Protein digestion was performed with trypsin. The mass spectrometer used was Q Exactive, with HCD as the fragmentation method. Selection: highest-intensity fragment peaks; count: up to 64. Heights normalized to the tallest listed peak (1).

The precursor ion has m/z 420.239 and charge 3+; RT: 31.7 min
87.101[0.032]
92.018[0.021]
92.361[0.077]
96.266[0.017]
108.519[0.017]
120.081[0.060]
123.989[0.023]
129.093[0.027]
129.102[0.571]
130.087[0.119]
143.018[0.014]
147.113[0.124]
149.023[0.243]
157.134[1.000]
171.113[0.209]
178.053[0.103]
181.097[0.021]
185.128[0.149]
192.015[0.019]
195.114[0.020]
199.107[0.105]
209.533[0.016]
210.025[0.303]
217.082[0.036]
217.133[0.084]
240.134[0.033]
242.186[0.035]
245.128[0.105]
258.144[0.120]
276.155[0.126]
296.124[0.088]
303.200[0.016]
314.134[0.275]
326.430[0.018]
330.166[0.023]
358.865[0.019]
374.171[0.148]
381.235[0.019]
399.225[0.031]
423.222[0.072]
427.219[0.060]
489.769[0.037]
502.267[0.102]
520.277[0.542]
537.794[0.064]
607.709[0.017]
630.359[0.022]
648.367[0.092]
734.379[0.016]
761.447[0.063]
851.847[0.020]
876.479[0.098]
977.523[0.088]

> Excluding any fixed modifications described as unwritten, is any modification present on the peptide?
None to report.

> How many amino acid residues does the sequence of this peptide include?
It has 11 residues.

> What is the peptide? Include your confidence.
* ALPTDLKPFEK (0.99)

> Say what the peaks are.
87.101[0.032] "?"
92.018[0.021] "?"
92.361[0.077] "?"
96.266[0.017] "?"
108.519[0.017] "?"
120.081[0.060] "imm F"
123.989[0.023] "?"
129.093[0.027] "?"
129.102[0.571] "y_1-H2O"
130.087[0.119] "y_1-NH3"
143.018[0.014] "?"
147.113[0.124] "y_1"
149.023[0.243] "?"
157.134[1.000] "a_2"
171.113[0.209] "internal-PT-CO"
178.053[0.103] "?"
181.097[0.021] "internal-PT-H2O"
185.128[0.149] "b_2"
192.015[0.019] "?"
195.114[0.020] "?"
199.107[0.105] "internal-PT"
209.533[0.016] "?"
210.025[0.303] "?"
217.082[0.036] "internal-TD"
217.133[0.084] "internal-PF-CO"
240.134[0.033] "?"
242.186[0.035] "internal-LK"
245.128[0.105] "internal-PF"
258.144[0.120] "y_2-H2O"
276.155[0.126] "y_2"
296.124[0.088] "internal-PTD-H2O"
303.200[0.016] "?"
314.134[0.275] "internal-PTD"
326.430[0.018] "?"
330.166[0.023] "internal-TDL"
358.865[0.019] "y_9+++"
374.171[0.148] "internal-PFE"
381.235[0.019] "y_6++"
399.225[0.031] "?"
423.222[0.072] "y_3"
427.219[0.060] "internal-LPTD"
489.769[0.037] "?"
502.267[0.102] "y_4-H2O"
520.277[0.542] "y_4"
537.794[0.064] "y_9++"
607.709[0.017] "?"
630.359[0.022] "y_5-H2O"
648.367[0.092] "y_5"
734.379[0.016] "?"
761.447[0.063] "y_6"
851.847[0.020] "?"
876.479[0.098] "y_7"
977.523[0.088] "y_8"